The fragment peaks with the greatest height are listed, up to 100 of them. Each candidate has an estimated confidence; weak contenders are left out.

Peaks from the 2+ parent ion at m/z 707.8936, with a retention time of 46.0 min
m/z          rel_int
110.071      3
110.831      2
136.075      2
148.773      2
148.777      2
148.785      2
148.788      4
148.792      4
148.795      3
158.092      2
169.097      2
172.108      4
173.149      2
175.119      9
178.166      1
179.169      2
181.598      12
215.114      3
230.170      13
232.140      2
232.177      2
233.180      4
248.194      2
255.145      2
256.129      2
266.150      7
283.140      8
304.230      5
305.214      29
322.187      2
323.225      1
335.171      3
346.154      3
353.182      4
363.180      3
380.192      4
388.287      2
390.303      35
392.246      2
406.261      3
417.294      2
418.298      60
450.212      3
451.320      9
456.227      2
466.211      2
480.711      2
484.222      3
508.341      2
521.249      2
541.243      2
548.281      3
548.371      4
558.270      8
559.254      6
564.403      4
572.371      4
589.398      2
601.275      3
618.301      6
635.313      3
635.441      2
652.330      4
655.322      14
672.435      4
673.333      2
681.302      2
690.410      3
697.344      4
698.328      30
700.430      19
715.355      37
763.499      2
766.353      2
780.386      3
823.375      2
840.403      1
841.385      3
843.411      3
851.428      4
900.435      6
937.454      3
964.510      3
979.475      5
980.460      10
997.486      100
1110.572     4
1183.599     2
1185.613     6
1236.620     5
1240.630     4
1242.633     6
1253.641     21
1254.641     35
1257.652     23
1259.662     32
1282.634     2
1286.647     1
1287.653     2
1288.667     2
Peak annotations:
175.119: y1
232.140: y2
363.180: y3
450.212: y4
521.249: y5
618.301: y6
715.355: y7
843.411: y8
900.435: y9
997.486: y10
418.298: b1
572.371: b3
700.430: b4
158.092: y1-17
215.114: y2-17
346.154: y3-17
601.275: y6-17
697.344: y7-18
698.328: y7-17
979.475: y10-18
980.460: y10-17
390.303: a1
672.435: a4
169.097: int PA
256.129: int PAS
266.150: int PPA
283.140: int PGQ
353.182: int PPAS
380.192: int PGQP
484.222: int PPASM
541.243: int PPASMG
548.281: int PGQPPA
305.214: tag ion
Peptide candidates:
  [TMTpro]-LPGQPPASMGR, 99%
Mass error: +0.2 ppm
Backbone bonds with an ion: 10 of 10
Protein's organism: Mus musculus
Precursor neutral mass: 1413.773 Da
Stretches of unproven order: none

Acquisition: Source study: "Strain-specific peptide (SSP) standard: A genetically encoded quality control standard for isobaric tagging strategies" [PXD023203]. Sample: Mus musculus. Mouse liver proteins digested with trypsin, peptides labelled with TMTpro 16-plex, pooled 1:1 across channels, C18 SPE; Orbitrap Eclipse LC-MS with hrMS2, SPS-MS3 or RTS-MS3 acquisition, with or without FAIMS. Digest: trypsin. Fragmentation was carried out by HCD, with Orbitrap Eclipse as the instrument.